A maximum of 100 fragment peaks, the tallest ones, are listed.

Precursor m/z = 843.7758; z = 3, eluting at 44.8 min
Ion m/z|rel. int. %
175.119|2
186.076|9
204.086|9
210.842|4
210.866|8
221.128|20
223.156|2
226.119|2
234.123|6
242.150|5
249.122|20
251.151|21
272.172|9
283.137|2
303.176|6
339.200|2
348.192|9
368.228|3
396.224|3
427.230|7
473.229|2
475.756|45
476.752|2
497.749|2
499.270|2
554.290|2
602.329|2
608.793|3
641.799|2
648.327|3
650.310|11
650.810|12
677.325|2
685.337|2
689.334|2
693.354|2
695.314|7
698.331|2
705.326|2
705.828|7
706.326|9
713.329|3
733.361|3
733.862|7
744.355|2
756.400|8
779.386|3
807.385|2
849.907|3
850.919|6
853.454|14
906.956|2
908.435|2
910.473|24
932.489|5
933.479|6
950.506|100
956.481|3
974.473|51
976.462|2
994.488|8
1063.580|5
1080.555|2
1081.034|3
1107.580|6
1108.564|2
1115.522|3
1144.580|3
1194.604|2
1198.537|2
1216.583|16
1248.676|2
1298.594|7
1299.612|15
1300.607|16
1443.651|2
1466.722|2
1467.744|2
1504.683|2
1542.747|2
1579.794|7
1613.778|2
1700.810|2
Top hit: LHPTATASSQLSSNALPPGPGLEQR
Estimated probability: 0.99
Modifications: none | Elemental formula: C108H177N33O37 | Monoisotopic mass: 2528.2983 Da | Error: +2.9 ppm | Bond coverage: 12 of 24 | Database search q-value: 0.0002 | Observed mass: 2528.306 Da | Stretches of unproven order: L1-H2, P3-Q10, N14-A15, G19-P20, G21-E23
Labelled peaks: [(175.119, "y1"), (223.156, "a2"), (242.150, "int QL"), (251.151, "b2"), (303.176, "y2"), (396.224, "int NALP"), (427.230, "y8 2+"), (475.756, "y9 2+"), (497.749, "b10 2+"), (554.290, "b11 2+"), (602.329, "y5"), (689.334, "b14-H2O 2+"), (733.862, "b15 2+"), (756.400, "y7"), (853.454, "y8"), (906.956, "b19-H2O 2+"), (910.473, "y18-H2O 2+"), (932.489, "y9-H2O"), (933.479, "y9-NH3"), (950.506, "y9"), (994.488, "b10"), (1063.580, "y10"), (1107.580, "b11"), (1194.604, "b12"), (1248.676, "y12"), (1466.722, "b15"), (1579.794, "b16")]

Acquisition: The sample was obtained from Homo sapiens. Conditions of this sample: material: aortic valve leaflet; extract: 4 M guanidine hydrochloride extract (core matrisome), deglycosylated. The protease here was trypsin. Peptides were fragmented with HCD and the spectra were recorded on Q Exactive HF.